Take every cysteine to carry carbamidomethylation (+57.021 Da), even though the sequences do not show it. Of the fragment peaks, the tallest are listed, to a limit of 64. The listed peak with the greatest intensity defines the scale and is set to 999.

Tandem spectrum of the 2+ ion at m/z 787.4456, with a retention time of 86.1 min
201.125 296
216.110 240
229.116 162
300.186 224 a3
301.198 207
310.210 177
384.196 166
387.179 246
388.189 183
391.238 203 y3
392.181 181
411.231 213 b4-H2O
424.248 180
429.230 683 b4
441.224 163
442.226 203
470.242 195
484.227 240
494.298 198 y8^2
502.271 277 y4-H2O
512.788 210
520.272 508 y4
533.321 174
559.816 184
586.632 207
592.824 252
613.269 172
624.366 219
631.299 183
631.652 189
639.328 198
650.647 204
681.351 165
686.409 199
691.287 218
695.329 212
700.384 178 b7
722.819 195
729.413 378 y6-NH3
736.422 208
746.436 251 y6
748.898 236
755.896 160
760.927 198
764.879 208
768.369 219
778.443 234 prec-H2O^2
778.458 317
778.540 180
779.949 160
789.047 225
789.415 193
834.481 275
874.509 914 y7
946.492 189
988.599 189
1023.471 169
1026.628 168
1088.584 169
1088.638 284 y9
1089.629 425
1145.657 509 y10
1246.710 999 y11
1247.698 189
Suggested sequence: VN(deam)LTGTIQLLEIMK, 0.95
Modifications: deamidation on N2
Calculated mass: 1572.8797 Da
Precursor error: -1.9 ppm
Bonds covered: 8 of 13
Protein match: UDP-glucose 4-epimerase (GALE, Q14376)
Residues: 107-120
Protein's organism: Homo sapiens
Neutral mass: 1572.877 Da
Order taken from the database: V1-L3, I12-K14

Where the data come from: Sample species: Homo sapiens. Tissue ground under liquid nitrogen, lysed, TCA precipitated, trypsin digested; phosphopeptides enriched by IMAC; nanoElute reversed-phase gradient, timsTOF Pro in PASEF mode. Sample conditions: material: esophagogastric junction tissue. The protein sample was treated with trypsin for digestion.